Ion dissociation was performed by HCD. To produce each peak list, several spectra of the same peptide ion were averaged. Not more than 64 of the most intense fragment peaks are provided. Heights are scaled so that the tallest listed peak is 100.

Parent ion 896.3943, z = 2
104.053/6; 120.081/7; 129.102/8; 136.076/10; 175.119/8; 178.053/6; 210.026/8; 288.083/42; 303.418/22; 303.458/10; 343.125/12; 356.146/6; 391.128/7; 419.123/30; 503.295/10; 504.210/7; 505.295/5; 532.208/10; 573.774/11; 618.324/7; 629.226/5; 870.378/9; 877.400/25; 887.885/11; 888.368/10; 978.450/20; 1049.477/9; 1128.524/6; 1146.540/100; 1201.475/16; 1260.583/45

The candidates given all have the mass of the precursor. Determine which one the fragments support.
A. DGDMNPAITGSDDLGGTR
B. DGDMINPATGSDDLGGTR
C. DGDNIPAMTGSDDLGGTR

Best fit: B
Matched b and y fragment ions: 7 for A, 11 for B and 6 for C.

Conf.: very strong
Fragment ions: y12 1146.540, y13 1260.583, b3 288.083, b4 419.123, y9 877.400, y10 978.450, y12++ 573.774, precursor-NH3++ 887.885, y5 503.295, b5 532.208, y1 175.119, a5 504.210, a4 391.128, y6 618.324, y12-H2O 1128.524, Imm-M 104.053, b6-NH3 629.226